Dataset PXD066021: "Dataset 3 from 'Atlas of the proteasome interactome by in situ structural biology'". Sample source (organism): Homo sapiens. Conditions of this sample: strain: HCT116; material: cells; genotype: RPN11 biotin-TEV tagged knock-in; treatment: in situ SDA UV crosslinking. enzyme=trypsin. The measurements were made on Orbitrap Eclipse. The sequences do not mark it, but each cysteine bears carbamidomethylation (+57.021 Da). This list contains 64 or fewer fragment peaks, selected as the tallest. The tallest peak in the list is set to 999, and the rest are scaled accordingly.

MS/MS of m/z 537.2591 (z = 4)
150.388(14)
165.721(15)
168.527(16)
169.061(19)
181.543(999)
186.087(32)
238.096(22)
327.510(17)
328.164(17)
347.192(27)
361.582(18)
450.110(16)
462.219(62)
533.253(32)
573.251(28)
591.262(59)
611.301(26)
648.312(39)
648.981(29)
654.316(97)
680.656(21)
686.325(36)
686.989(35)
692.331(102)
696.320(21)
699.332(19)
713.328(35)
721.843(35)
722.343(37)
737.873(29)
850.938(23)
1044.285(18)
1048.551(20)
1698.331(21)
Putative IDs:
#1 ANEDELKRLDEELEDAEK, 0.90
Theoretical neutral mass: 2145.0073 Da | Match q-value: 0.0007 | Protein: 26S proteasome non-ATPase regulatory subunit 6 (PSMD6, Q15008) | Protein positions: 76-93 | Protein's organism: Homo sapiens | Observed mass: 2145.007 Da | Order taken from the database: D4-L6, K7-E12, A16-K18
Peak assignments:
169.061 → b2-NH3
186.087 → b2
347.192 → y3
462.219 → y4
573.251 → y5-H2O
591.262 → y5
611.301 → y15^3
648.312 → b11-H2O^2
654.316 → y16^3
692.331 → y17^3
713.328 → b12-NH3^2
721.843 → b12^2
722.343 → b12^2 M+1
737.873 → y12^2